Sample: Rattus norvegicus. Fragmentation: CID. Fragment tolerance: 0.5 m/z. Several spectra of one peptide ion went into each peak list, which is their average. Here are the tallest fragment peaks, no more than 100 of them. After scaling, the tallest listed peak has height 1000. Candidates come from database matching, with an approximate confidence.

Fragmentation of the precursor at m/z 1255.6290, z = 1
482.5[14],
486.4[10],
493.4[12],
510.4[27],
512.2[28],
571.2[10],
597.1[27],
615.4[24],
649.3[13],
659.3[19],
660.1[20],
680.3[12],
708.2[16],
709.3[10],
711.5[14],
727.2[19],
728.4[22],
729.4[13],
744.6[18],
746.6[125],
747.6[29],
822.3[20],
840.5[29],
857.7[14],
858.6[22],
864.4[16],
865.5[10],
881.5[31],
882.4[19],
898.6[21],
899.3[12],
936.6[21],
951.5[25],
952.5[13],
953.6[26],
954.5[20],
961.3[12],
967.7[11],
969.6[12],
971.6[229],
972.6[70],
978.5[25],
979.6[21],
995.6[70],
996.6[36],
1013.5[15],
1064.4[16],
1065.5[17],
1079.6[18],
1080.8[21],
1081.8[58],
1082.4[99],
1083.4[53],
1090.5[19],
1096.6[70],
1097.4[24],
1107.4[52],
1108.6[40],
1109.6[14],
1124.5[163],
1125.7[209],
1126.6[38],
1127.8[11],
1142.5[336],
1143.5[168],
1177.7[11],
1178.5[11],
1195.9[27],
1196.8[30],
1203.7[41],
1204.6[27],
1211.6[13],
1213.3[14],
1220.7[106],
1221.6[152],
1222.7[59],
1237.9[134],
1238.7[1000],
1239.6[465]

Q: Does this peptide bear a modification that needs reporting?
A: None to report.

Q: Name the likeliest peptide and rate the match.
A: RQPQPHHNEL
Estimated confidence: firm

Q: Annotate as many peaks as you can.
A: 971.6 [y8], 1124.5 [b9], 1238.7 [prec-NH3], 972.6 [y8 isotope]

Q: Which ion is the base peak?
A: At m/z 1238.7 the ion is prec-NH3, which denotes the whole peptide after loss of ammonia.

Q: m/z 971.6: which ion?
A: The identity of the m/z 971.6 peak is y8: the last 8 residues (PQPHHNEL), charge 1+.

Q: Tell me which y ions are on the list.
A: y8.

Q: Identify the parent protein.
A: Liver carboxylesterase B-1 (Q63010), residues 552 to 561; it is shared, with other genes numbering 1.